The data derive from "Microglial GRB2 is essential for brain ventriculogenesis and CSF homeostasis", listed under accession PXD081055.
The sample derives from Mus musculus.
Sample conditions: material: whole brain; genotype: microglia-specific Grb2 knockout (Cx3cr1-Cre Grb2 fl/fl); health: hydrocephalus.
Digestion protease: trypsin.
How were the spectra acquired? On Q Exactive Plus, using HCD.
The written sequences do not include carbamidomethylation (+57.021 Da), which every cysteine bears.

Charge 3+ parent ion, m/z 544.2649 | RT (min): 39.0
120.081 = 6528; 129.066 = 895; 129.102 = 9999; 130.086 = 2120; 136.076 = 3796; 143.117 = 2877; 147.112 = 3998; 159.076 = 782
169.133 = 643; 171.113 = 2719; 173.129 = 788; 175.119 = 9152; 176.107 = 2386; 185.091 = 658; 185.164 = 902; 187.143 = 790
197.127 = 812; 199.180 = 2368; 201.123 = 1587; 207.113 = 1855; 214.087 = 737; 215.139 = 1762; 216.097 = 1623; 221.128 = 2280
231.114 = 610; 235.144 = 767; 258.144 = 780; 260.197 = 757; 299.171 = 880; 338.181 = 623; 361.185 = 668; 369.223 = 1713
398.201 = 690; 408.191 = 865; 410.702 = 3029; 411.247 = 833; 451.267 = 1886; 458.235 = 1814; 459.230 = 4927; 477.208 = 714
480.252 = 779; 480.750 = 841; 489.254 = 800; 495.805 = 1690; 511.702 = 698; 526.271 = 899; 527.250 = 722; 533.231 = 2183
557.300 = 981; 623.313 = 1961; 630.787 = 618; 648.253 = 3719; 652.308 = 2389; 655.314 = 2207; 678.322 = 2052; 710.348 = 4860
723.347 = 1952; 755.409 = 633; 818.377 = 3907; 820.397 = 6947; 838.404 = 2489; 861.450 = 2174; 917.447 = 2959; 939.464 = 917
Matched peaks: 175.119 (y1 +R), 652.308 (y6), 723.347 (y7 +A), 820.397 (y8 +P), 410.702 (y8++), 917.447 (y9 +P), 459.230 (y9++), 216.097 (b2 +NT), 398.201 (internal PTGAA)
Peptide: NTTPTGAAPPAGMTSTR, very likely, 90%
Modifications: none | Formula: C66H111N21O25S | Precursor error: -3.2 ppm | Intensity explained: 25% | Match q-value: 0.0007 | Protein match: Microtubule-associated protein 4 (Map4, P27546) | Position in protein: 845-861 | Taxon: Mus musculus | Stretches of unproven order: N1-T2, T3-A8, G12-T16